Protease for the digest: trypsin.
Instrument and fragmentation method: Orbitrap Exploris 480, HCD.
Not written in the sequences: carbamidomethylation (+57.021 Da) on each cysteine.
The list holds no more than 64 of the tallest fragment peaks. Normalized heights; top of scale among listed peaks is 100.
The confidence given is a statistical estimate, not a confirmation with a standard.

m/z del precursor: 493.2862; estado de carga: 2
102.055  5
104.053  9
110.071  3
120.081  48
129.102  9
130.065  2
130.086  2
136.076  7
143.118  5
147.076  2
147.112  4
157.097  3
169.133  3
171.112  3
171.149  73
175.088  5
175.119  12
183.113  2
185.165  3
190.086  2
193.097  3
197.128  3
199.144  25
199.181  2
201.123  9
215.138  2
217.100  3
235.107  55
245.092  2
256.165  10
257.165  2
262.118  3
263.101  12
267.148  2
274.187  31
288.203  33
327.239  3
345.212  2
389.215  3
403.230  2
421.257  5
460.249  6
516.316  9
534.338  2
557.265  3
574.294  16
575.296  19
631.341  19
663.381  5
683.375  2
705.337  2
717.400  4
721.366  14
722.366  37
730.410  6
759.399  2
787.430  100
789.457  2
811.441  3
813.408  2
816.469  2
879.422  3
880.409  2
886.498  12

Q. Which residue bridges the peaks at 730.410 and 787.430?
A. The separation is 57.020, consistent with glycine (G) at residue mass 57.021.

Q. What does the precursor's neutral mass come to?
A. A neutral mass of 984.558 Da follows from (m/z − 1.00728) × 2.

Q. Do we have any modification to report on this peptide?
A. Negative.

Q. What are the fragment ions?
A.
175.119 → y1
288.203 → y2
403.230 → y3
516.316 → y4
631.341 → y5
730.410 → y6
787.430 → y7
886.498 → y8
199.144 → b2
256.165 → b3
171.149 → a2
129.102 → int VG-CO
157.097 → int VG

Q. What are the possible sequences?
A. VVGVDIDIR 99%
Further peaks fit a co-eluting peptide: DFFNADVR [z=2] - b2 263.101, y2 274.187, y3 389.215, y4 460.249, y5 574.294, y6 721.366